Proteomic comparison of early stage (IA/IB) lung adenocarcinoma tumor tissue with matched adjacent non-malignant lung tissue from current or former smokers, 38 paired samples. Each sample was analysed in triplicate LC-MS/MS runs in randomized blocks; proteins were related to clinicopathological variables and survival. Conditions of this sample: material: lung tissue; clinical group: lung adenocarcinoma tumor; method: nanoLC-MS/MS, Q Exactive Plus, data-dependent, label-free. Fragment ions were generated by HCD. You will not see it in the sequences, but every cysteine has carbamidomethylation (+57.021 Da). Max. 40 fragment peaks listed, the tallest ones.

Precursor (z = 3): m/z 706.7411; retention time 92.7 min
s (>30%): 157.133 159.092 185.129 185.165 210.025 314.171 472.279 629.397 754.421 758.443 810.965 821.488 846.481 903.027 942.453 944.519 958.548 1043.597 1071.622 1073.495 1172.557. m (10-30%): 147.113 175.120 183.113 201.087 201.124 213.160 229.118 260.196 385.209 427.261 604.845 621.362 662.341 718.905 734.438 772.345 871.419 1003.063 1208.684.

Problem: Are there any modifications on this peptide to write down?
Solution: Modifications to report: none.

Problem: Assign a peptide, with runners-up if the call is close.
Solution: LAELALALDHLHSLGIIYR, almost certain

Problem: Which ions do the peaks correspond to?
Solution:
- 157.133: a2
- 175.120: y1
- 183.113: internal-SL-18
- 185.129: b2
- 201.087: internal-AE
- 201.124: internal-SL
- 229.118: internal-LD
- 314.171: b3
- 385.209: internal-AELA
- 427.261: b4
- 604.845: y10^2+
- 718.905: y12^2+
- 754.421: y13^2+
- 810.965: y14^2+
- 821.488: y7
- 846.481: y15^2+
- 903.027: y16^2+
- 958.548: y8
- 1003.063: y18^2+
- 1071.622: y9
- 1208.684: y10

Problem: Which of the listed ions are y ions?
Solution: y1, y7, y8, y9, y10, y12, y13, y14, y15, y16 and y18.

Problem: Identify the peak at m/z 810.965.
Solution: The ion y14^2+ accounts for m/z 810.965: the last 14 residues (LALDHLHSLGIIYR), charge 2+.

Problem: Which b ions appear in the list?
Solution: b2, b3 and b4.

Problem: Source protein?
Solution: Ribosomal protein S6 kinase alpha-2 (RPS6KA2, Q15349), residues 165 to 183 (not unique: other genes encoding it, 1).